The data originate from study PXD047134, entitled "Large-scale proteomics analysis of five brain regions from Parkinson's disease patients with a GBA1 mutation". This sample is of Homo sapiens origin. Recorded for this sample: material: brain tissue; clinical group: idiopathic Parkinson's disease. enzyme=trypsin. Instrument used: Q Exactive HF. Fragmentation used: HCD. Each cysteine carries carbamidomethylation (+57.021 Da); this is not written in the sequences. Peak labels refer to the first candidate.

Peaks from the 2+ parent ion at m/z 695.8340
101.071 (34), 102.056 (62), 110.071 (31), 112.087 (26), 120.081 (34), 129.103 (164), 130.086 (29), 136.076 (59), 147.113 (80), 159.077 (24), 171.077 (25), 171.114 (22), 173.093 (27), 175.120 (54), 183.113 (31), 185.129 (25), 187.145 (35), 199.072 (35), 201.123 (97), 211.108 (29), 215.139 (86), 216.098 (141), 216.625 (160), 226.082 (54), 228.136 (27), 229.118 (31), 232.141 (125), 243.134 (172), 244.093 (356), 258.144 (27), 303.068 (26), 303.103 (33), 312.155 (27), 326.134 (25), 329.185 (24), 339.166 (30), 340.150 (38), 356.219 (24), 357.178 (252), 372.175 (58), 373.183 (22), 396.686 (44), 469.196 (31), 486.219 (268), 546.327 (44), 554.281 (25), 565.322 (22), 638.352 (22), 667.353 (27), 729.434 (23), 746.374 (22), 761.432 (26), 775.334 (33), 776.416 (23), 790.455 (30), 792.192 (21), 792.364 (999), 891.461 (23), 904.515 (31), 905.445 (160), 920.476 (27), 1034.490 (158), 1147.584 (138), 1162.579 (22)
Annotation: 175.120 y1 +R, 232.141 y2 +G, 792.364 y7, 396.686 y7²⁺, 905.445 y8 +I, 1034.490 y9 +E, 1147.584 y10 +L, 244.093 b2 +NE, 357.178 b3 +L, 486.219 b4 +E, 775.334 y7-NH3, 226.082 b2-H2O, 339.166 b3-H2O, 340.150 b3-NH3, 469.196 b4-NH3, 216.098 a2, 329.185 a3, 215.139 int EL-CO, 243.134 int EL, 356.219 int LEI, 372.175 int ELE, 101.071 Q immonium, 102.056 E immonium, 112.087 R-NH3 immonium, 136.076 Y immonium
Best hit: NELEIPGQYDGR
Estimated confidence: 0.99
Mods: none
Elemental formula: C59H91N17O22
Calculated monoisotopic mass: 1389.6525 Da
Cleavages seen: 6 of 11
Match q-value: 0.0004
Source protein: DNA-dependent protein kinase catalytic subunit (PRKDC, P78527)
Organism: Homo sapiens
Precursor neutral mass: 1389.653 Da
Order taken from the database: N1-E2, P6-D10